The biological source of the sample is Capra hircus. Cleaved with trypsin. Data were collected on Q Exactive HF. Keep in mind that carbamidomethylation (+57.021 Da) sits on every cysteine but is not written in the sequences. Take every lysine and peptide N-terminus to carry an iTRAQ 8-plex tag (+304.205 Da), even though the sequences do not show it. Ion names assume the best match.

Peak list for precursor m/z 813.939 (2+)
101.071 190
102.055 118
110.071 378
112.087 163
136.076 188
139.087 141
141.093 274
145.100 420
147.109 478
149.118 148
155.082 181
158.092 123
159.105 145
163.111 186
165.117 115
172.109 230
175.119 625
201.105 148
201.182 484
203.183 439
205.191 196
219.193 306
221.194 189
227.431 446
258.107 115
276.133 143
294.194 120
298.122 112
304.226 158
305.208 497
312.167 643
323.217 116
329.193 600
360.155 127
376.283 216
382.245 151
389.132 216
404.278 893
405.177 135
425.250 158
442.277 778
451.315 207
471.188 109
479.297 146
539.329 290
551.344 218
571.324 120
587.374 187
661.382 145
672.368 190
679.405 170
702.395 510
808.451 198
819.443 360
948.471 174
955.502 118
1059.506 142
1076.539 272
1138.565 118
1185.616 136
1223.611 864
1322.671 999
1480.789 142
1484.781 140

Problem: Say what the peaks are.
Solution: b1 = 404.28 | y10 = 1223.61 | y4 = 442.28 | y3-NH3 = 312.17 | y1 = 175.12 | y3 = 329.19 | y7 = 819.44 | y9 = 1076.54 | b2 = 551.34 | a1 = 376.28 | b4 = 808.45 | immonium Q = 101.07 | y6 = 672.37 | internal PG = 155.08 | y8 = 948.47 | b3 = 679.41 | immonium R-NH3 = 112.09 | y4-NH3 = 425.25 | internal FQ = 276.13 | y9-NH3 = 1059.51 | b7 = 1185.62 | internal FQE = 405.18 | y1-NH3 = 158.09 | y5 = 571.32 | immonium E = 102.06 | b5 = 955.50 | internal QE = 258.11

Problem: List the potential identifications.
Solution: {"VFQEFTELPGR": "almost certain, 99%"}

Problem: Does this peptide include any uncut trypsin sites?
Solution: None present.

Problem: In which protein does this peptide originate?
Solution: NADH dehydrogenase [ubiquinone] 1 alpha subcomplex subunit 10, mitochondrial (NDUFA10, A0A452ELE4), residues 327 to 337.

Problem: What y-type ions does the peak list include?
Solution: y1, y3, y4, y5, y6, y7, y8, y9 and y10.

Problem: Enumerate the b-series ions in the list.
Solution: b1, b2, b3, b4, b5 and b7.